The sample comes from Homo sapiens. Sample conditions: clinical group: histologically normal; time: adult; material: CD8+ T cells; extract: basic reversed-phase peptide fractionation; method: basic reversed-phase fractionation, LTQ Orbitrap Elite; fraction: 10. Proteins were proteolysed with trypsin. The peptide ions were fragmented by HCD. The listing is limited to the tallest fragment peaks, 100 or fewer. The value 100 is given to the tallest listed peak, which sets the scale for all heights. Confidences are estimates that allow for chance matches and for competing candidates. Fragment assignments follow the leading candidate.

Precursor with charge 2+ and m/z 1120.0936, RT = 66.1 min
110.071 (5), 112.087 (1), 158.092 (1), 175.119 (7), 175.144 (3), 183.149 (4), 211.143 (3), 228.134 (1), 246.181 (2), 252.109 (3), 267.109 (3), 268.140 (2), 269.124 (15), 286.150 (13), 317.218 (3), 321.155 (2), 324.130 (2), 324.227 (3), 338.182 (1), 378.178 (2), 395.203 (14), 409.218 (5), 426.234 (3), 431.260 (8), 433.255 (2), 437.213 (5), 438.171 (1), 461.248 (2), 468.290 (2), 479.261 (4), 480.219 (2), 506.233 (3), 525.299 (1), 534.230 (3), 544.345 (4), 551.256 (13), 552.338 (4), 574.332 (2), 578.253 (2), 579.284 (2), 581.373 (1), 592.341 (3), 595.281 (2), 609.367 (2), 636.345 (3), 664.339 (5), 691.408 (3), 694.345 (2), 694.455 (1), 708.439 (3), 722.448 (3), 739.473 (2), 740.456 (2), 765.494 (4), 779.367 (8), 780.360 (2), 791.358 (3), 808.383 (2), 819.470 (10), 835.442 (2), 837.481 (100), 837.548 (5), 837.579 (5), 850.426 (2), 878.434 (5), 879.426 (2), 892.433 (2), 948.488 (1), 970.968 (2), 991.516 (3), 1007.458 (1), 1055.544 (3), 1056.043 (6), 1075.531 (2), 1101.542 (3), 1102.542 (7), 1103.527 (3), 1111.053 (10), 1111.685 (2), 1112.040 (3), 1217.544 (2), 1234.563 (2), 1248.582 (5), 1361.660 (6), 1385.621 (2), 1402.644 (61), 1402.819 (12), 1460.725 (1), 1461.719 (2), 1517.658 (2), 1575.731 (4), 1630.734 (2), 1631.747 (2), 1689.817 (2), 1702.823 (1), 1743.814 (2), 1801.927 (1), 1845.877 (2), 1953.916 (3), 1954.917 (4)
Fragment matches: y1 +R (175.119); y2 +Y (338.182); y3 +G (395.203); y5 +AE (595.281); y6 +V (694.345); y7 +N (808.383); b2 +ER (286.150); b5 +PII (609.367); b6 +L (722.448); b7 +D (837.481); y1-NH3 (158.092); y2-NH3 (321.155); y3-NH3 (378.178); y4-H2O (506.233); y5-NH3 (578.253); y7-NH3 (791.358); y10-NH3 (1102.542); b2-H2O (268.140); b2-NH3 (269.124); b4-NH3 (479.261); b5-NH3 (592.341); b7-H2O (819.470); a5 (581.373); a6 (694.455); int. PII (324.227); int. PTLN (426.234); int. PTLNV (525.299); int. PIILD (552.338); Imm-R-NH3 (112.087)
Possible identities:
1) ERPIILDPADPTLNVAEGYR - secure, 99%
Formula: C99H159N27O32 | Error: +3.7 ppm | From protein: 2'-5'-oligoadenylate synthase-like protein (OASL, Q15646) | Taxon: Homo sapiens | Measured neutral mass: 2238.173 Da